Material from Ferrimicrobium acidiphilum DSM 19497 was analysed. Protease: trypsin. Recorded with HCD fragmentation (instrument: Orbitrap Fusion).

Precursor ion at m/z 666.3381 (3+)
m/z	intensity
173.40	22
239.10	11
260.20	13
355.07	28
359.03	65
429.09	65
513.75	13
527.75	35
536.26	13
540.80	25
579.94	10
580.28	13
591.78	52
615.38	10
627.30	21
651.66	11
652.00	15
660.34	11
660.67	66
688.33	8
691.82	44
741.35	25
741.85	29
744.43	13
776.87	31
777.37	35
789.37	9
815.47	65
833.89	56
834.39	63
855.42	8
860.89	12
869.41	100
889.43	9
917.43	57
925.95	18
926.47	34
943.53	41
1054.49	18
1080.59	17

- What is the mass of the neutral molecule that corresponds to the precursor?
  1995.992 Da, the result of (m/z minus 1.00728) times 3.

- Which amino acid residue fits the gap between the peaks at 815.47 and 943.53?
  The two peaks differ by 128.06; this matches glutamine (Q), residue mass 128.06.

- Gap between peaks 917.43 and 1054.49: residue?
  Subtraction gives 137.06, which matches the residue mass of histidine (H) (137.06).

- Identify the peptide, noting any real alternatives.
  1. RVTGNC(+57.02)TQHQAEVANAIK, 99%

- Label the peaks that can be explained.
  260.20: y2, 527.75: b9++, 540.80: y10++, 591.78: b10++, 615.38: y6, 627.30: b11++, 660.34: precursor-H2O+++, 660.67: precursor-NH3+++, 688.33: b6, 691.82: b12++, 741.35: b13++, 741.85: b13++ M+1, 744.43: y7, 776.87: b14++, 777.37: b14++ M+1, 789.37: b7, 815.47: y8, 833.89: b15++, 834.39: b15++ M+1, 860.89: b16-NH3++, 869.41: b16++, 889.43: a8, 917.43: b8, 925.95: b17++, 943.53: y9, 1054.49: b9, 1080.59: y10

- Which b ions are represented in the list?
  b6, b7, b8, b9, b10, b11, b12, b13, b14, b15, b16 and b17.

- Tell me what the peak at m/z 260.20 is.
  Peak m/z 260.20 -> y2: the last 2 residues (IK), charge 1+.